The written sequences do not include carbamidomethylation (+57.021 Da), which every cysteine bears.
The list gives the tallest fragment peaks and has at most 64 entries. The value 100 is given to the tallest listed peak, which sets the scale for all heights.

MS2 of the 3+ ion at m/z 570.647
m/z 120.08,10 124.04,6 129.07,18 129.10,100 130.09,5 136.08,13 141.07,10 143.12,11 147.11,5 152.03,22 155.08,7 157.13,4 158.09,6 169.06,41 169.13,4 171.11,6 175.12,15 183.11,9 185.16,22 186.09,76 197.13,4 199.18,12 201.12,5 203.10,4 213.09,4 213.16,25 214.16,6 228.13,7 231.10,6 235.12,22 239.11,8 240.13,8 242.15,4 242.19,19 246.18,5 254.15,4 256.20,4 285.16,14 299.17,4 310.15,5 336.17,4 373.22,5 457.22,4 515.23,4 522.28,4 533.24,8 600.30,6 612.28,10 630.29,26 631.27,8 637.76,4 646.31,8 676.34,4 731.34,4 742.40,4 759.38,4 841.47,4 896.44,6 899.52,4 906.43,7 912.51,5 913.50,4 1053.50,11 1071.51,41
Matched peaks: 533.24 y4, 630.29 y5, 731.34 y6, 1071.51 y10, 600.30 y11^2, 186.09 b2, 285.16 b3, 515.23 y4-H2O, 612.28 y5-H2O, 1053.50 y10-H2O, 169.06 b2-NH3, 158.09 a2, 336.17 internal-TPH, 120.08 F immonium
Assignment: GQVIIKPGSVTPHTEF (highly likely, 90%)
Modified residues: none | Formula: C78H124N20O23 | Calculated mass: 1708.9148 Da | Share of listed intensity explained: 35% | Bonds covered: 7 of 15 | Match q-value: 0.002

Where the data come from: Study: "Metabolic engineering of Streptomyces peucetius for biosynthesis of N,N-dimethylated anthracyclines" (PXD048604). Biological source: Streptomyces peucetius subsp. caesius. Cleavage enzyme: trypsin. Fragmentation by HCD; spectra measured on Q Exactive HF.